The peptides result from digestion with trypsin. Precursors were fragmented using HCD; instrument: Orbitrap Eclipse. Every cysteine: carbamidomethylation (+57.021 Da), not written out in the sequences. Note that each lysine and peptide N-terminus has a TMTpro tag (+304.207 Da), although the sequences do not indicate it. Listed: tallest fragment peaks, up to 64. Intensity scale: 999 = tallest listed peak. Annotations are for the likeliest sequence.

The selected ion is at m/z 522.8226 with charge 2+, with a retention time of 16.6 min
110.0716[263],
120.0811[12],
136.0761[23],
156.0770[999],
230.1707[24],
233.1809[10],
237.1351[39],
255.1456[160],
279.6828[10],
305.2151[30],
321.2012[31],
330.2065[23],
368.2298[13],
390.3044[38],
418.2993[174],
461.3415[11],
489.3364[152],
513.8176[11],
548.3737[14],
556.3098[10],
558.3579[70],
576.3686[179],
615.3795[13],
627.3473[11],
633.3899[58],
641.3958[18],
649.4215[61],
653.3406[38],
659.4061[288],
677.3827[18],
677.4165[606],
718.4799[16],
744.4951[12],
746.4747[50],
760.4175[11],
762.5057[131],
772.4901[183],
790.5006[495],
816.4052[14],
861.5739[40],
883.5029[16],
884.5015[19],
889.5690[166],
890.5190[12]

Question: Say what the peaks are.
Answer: 110.0716: immonium H; 156.0770: y1; 237.1351: y2-H2O; 255.1456: y2; 305.2151: cleaved tag; 368.2298: y3; 390.3044: a1; 418.2993: b1; 461.3415: a2; 489.3364: b2; 513.8176: parent-H2O²⁺; 548.3737: a3; 556.3098: y5; 558.3579: b3-H2O; 576.3686: b3; 627.3473: y6; 649.4215: a4; 659.4061: b4-H2O; 677.4165: b4; 762.5057: a5; 772.4901: b5-H2O; 790.5006: b5; 861.5739: a6; 889.5690: b6

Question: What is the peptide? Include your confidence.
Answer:
* LASTLVH - 0.85
* IASTLVH - 0.15